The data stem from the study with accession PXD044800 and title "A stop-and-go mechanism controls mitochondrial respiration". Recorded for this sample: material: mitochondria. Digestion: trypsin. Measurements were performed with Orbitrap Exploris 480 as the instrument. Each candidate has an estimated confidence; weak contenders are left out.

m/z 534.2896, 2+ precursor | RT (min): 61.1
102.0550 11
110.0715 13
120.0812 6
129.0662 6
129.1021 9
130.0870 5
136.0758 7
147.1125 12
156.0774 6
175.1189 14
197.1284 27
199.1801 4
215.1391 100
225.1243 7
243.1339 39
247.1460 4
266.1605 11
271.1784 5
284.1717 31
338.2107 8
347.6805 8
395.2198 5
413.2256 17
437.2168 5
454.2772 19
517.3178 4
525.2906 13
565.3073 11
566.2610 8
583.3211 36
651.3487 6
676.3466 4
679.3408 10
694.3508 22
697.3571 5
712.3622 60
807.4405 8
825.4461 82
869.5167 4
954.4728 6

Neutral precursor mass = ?
Neutral mass = 2 × (m/z − 1.00728) = 1066.565 Da.

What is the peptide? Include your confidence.
EILEEGLHK (0.99)

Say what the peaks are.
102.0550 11 a1
110.0715 13 H immonium
120.0812 6 unassigned
129.0662 6 unassigned
129.1021 9 y1-18
130.0870 5 y1-17
136.0758 7 unassigned
147.1125 12 y1
156.0774 6 unassigned
175.1189 14 unassigned
197.1284 27 unassigned
199.1801 4 unassigned
215.1391 100 a2
225.1243 7 b2-18
243.1339 39 b2
247.1460 4 unassigned
266.1605 11 y2-18
271.1784 5 unassigned
284.1717 31 y2
338.2107 8 b3-18
347.6805 8 y6-18^2+
395.2198 5 unassigned
413.2256 17 y7^2+
437.2168 5 int(EGLH)
454.2772 19 y4
517.3178 4 unassigned
525.2906 13 unassigned
565.3073 11 y5-18
566.2610 8 unassigned
583.3211 36 y5
651.3487 6 unassigned
676.3466 4 unassigned
679.3408 10 unassigned
694.3508 22 y6-18
697.3571 5 unassigned
712.3622 60 y6
807.4405 8 y7-18
825.4461 82 y7
869.5167 4 unassigned
954.4728 6 unassigned